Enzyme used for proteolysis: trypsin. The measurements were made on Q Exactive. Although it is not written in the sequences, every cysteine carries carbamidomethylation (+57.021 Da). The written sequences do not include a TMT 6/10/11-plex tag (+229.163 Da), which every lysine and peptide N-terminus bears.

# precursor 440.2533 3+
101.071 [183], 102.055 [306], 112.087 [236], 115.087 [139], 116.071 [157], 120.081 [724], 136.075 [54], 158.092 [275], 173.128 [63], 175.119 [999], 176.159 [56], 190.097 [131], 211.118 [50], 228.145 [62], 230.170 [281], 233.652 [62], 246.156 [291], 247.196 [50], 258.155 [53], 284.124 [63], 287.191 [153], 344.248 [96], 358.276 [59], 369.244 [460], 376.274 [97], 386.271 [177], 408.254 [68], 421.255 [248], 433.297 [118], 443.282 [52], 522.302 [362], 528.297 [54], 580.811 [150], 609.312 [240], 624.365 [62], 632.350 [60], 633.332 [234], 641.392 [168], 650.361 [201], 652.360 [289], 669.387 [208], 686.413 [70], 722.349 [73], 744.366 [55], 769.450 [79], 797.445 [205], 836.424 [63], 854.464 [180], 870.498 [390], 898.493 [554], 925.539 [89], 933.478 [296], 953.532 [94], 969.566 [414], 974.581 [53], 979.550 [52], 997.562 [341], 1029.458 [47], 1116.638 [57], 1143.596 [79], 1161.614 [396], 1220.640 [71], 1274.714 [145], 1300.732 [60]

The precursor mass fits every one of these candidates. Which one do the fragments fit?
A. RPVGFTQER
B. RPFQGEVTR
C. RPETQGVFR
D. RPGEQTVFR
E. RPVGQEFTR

The peptide is RPGEQTVFR (D). Matches (b and y ions) = 4 for A, 5 for B, 7 for C, 11 for D and 5 for E.

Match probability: 0.99
Interpreted peaks:
m/z 175.119: y1
m/z 421.255: y3
m/z 522.302: y4
m/z 650.361: y5
m/z 836.424: y7
m/z 933.478: y8
m/z 386.271: b1
m/z 669.387: b4
m/z 797.445: b5
m/z 898.493: b6
m/z 997.562: b7
m/z 158.092: y1-NH3
m/z 632.350: y5-H2O
m/z 633.332: y5-NH3
m/z 233.652: b2-NH3^2
m/z 652.360: b4-NH3
m/z 979.550: b7-H2O
m/z 358.276: a1
m/z 641.392: a4
m/z 769.450: a5
m/z 870.498: a6
m/z 969.566: a7
m/z 284.124: int. PGE
m/z 101.071: immonium Q
m/z 102.055: immonium E
m/z 112.087: immonium R-NH3
m/z 120.081: immonium F
m/z 230.170: cleaved tag